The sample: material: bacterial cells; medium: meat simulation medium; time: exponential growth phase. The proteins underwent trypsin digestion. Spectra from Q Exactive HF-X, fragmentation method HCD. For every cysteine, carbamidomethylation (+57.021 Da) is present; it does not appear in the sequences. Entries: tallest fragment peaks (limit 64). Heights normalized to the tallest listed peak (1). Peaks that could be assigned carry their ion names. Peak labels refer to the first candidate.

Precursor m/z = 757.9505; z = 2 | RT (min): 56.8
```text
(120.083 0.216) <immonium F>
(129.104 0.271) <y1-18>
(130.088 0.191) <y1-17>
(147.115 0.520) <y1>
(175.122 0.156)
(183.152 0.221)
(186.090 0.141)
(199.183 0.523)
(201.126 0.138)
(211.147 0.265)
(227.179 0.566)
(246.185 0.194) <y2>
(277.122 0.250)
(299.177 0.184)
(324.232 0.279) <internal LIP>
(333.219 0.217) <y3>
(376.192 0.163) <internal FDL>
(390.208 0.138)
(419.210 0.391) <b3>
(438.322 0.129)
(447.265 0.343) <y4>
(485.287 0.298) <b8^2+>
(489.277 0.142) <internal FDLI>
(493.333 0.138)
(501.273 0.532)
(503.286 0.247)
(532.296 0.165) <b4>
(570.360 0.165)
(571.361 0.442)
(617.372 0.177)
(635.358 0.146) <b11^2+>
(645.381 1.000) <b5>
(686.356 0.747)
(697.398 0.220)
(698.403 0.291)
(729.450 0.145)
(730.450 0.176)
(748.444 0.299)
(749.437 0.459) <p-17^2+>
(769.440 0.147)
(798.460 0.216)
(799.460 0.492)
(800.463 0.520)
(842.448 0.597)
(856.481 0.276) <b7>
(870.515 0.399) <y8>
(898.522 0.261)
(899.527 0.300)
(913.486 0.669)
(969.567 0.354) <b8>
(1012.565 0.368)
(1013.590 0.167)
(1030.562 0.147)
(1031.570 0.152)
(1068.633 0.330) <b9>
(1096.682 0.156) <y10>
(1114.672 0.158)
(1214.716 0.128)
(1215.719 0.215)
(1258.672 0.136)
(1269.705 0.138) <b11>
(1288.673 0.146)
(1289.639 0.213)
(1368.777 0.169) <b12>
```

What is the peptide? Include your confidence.
* RFDLIPNLVNSVK - firm
Probably mixed in: ILFEVAGVPEDVAR (2+, m/z 757.93): y1 175.122, b2 227.179, y6 686.356, y8 842.448, y9 913.486, y12 1288.673